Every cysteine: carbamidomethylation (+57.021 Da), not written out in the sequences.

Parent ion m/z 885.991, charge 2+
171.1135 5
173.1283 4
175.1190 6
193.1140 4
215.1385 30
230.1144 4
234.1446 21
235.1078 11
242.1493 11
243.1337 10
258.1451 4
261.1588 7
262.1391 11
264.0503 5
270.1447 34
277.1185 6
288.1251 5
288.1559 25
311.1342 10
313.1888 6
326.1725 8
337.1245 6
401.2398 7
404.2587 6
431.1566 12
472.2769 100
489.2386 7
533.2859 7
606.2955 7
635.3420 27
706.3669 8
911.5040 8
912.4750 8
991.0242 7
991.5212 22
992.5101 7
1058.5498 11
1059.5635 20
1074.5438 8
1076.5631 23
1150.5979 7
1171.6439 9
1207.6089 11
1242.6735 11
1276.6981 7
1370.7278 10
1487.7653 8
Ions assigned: y(2) +DK 262.1391, y(4) +PI 472.2769, y(5) +Y 635.3420, y(7) +YL 911.5040, y(8) +F 1058.5498, y(9) +L 1171.6439, y(10) +A 1242.6735, y(11) +Q 1370.7278, b(3) +SSL 288.1559, b(4) +I 401.2398, b(3)-18 270.1447, IQ internal 242.1493, LF internal 261.1588, IQA internal 313.1888, PID internal 326.1725, YPID internal 489.2386
Candidate: SSLIQALFYLYPIDK - very high, 99%
Molecular formula: C86H131N17O23; Calculated monoisotopic mass: 1769.9604 Da; Explained intensity: 49%; Bonds covered: 9 of 14; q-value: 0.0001; Observed mass: 1769.967 Da

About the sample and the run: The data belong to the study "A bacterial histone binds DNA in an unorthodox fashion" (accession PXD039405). Conditions of this sample: organism: Bdellovibrio bacteriovorus; material: cells; extract: whole cell extract; method: Q Exactive, HCD, 120 min gradient. Enzyme used for proteolysis: trypsin. Fragmentation by HCD.